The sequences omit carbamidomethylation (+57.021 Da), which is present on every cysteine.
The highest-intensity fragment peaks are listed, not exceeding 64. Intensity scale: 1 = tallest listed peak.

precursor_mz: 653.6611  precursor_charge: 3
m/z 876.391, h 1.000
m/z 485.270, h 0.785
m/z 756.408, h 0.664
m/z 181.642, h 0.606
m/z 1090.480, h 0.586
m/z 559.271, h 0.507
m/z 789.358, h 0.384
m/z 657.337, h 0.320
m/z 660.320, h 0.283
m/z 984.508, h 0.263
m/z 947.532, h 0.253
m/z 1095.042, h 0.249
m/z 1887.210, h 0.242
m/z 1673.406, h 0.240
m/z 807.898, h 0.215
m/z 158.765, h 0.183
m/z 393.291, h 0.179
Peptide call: KMPVSNVIDVSETPEGEK, fairly high
Modified residues: none
Share of listed intensity explained: 58%
Bond coverage: 8 of 17
Protein match: Replication factor C subunit 1 (RFC1, P38630)
Residues whose order the peaks leave open: K1-N6, P14-K18
Ion assignments: y_5 559.271; b_6 657.337; y_6 660.320; b_7 756.408; y_7 789.358; y_8 876.391; b_9 984.508; y_10 1090.480

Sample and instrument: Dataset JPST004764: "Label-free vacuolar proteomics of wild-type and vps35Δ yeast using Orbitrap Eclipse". The sample was taken from Saccharomyces cerevisiae. Experimental condition: strain: BY4741; material: isolated vacuoles; genotype: vps35 deletion; time: stationary phase. Cleavage enzyme: trypsin. Mass spectrometer: Orbitrap Eclipse. Fragmentation method: HCD.